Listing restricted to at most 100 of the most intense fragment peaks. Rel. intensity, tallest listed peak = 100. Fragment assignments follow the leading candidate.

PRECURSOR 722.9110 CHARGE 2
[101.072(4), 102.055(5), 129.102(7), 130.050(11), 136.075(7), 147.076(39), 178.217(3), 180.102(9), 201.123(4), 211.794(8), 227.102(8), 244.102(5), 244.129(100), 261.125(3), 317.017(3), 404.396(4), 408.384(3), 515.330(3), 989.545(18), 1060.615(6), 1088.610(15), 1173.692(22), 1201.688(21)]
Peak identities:
y2 244.129
y1 147.076
a11 1173.692
b11 1201.688
b9 989.545
b10 1088.610
y1-NH3 130.050
y2-NH3 227.102
imm Y 136.075
a10 1060.615
imm E 102.055
int(VT) 201.123
imm Q 101.072
Proposed sequence: RAVYAVTVEVLPQ (0.90)
Modified residues: none | Share of listed intensity explained: 84% | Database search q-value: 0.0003 | Organism: Cupriavidus necator | Measured neutral mass: 1443.807 Da

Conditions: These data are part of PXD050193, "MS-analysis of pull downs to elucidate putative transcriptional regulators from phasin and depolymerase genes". organism=Cupriavidus necator H16. Promoter pull-down assays with crude protein extracts of a Ralstonia eutropha (Cupriavidus necator) H16-derived PHA copolymer-producing strain were used to find putative transcriptional regulators of the phasin gene phaP1 and the depolymerase genes phaZ3 and phaZ5. Extracts came from the growth phase (24 h, basal PHA) and the PHA-accumulation phase (72 h) on canola oil. Sample conditions: strain: Re2058/pCB113 (derived from H16); material: promoter pull-down eluate from crude protein extract; medium: mineral salts medium with canola oil and urea; treatment: promoter DNA pull-down. Digestion protease: trypsin. Analysis was carried out on Q Exactive HF. Peaks come from MaxQuant's processed lists, in which most multiply charged fragments are given as 1+.